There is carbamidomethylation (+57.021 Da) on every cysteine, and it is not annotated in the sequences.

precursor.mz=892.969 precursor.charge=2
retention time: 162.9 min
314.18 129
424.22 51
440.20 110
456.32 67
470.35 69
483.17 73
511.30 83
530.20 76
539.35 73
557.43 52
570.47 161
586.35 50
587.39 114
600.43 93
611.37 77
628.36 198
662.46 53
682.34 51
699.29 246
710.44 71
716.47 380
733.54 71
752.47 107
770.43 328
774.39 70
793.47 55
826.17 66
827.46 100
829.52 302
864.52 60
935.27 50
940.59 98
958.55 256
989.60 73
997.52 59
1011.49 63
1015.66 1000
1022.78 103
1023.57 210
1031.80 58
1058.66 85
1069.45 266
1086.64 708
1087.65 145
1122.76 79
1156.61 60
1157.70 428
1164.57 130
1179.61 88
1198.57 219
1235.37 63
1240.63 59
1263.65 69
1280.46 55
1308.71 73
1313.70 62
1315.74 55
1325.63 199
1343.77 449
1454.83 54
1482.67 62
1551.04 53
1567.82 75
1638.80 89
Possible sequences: {"AELQWAAGELEQQLAK": "99%"}
Mods: none; Molecular formula: C79H125N21O26; Bonds covered: 10 of 15; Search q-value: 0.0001; Organism: Leishmania donovani; Measured neutral mass: 1783.923 Da
Peak labels: {"1015.66": "y9", "1086.64": "y10", "1343.77": "y12", "1157.70": "y11", "716.47": "y6", "770.43": "b7", "829.52": "y7", "1069.45": "b10", "958.55": "y8", "699.29": "b6", "1198.57": "b11", "628.36": "b5", "570.47": "y5-NH3 or y11-H2O++", "1087.65": "y10 isotope", "314.18": "b3", "587.39": "y5", "752.47": "b7-H2O", "827.46": "b8", "940.59": "y8-H2O", "600.43": "a5", "1638.80": "b15", "611.37": "b5-NH3", "1308.71": "b12-H2O", "997.52": "y9-H2O", "424.22": "b4-H2O", "682.34": "b6-NH3"}

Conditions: Origin (species): Leishmania donovani. Recorded for this sample: strain: HU3; material: promastigote cells; time: mid-logarithmic growth phase; medium: RPMI with 10% fetal bovine serum and hemin. Cleaved with trypsin. MS/MS acquired on LTQ Orbitrap Velos. MS2 resolution: low (0.5 m/z tolerance).